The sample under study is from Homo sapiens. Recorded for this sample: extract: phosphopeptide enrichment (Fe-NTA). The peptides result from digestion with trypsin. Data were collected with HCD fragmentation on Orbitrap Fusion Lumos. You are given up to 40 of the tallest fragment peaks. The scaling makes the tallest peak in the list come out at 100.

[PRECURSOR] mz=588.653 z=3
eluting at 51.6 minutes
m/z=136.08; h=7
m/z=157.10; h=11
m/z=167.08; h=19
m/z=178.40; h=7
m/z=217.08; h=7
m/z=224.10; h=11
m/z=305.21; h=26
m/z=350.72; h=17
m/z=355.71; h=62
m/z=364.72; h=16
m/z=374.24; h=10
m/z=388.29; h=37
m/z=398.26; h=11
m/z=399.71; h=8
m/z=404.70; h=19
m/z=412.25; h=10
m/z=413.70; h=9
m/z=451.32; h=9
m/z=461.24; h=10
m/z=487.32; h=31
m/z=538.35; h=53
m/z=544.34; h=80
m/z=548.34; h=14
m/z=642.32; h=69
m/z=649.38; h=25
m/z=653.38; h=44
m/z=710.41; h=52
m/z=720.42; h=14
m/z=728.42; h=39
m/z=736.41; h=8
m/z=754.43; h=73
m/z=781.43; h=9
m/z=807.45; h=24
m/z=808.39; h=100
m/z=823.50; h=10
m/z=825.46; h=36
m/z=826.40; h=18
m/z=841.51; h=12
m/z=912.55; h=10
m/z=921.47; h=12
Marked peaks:
538.35,y2
653.38,y3
754.43,y4
825.46,y5
642.32,b3
826.40,b5
736.41,y4-H2O
807.45,y5-H2O
487.32,b2-H3PO4
544.34,b3-H3PO4
728.42,b5-H3PO4
808.39,b5-H2O
841.51,b6-H3PO4
921.47,b6-H2O
912.55,b7-H3PO4
217.08,int. TD
548.34,int. DK[TMTpro]
649.38,int. TDK[TMTpro]
720.42,int. ATDK[TMTpro]
305.21,whole tag
Sequence: [TMTpro]-S[Phospho]LGPSLATDK[TMTpro]S (very high)
PTMs: a TMTpro tag on the N-terminus, phosphorylation on S1 and a TMTpro tag on K10
Theoretical neutral mass: 1762.9363 Da
Intensity explained: 67%
Backbone bonds with an ion: 6 of 10
Species: Homo sapiens
Order taken from the database: S1-G3, P4-S5, K10-S11